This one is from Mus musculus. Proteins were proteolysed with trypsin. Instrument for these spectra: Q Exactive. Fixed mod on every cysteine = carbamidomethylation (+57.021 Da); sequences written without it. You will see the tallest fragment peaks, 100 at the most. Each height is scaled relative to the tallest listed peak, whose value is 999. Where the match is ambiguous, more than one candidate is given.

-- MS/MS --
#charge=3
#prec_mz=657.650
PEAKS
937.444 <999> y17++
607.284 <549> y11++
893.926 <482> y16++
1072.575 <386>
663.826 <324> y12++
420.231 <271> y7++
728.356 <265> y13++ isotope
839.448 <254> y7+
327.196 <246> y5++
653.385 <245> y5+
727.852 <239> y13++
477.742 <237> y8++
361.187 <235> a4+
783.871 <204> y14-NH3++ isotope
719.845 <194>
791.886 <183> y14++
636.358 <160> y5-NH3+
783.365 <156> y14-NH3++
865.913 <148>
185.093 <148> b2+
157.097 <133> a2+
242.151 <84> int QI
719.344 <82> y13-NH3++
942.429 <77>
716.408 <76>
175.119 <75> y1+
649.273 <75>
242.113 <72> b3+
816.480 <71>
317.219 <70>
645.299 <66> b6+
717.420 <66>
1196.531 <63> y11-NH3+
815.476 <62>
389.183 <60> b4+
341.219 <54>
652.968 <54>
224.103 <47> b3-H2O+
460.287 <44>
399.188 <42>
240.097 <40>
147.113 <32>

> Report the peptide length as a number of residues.
18 residues in total.

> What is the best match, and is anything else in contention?
PSGFQQIGSDDGEPPRQR 99%

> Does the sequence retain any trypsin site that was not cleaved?
Yes; the enzyme missed 1, after R16.

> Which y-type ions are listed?
y1, y5, y7, y8, y11, y12, y13, y14, y16 and y17.

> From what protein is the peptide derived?
Solute carrier family 2, facilitated glucose transporter member 4 (Slc2a4, P14142), residues 2 to 19.

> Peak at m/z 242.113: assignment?
The ion b3+ accounts for m/z 242.113: the first 3 residues (PSG), charge 1+.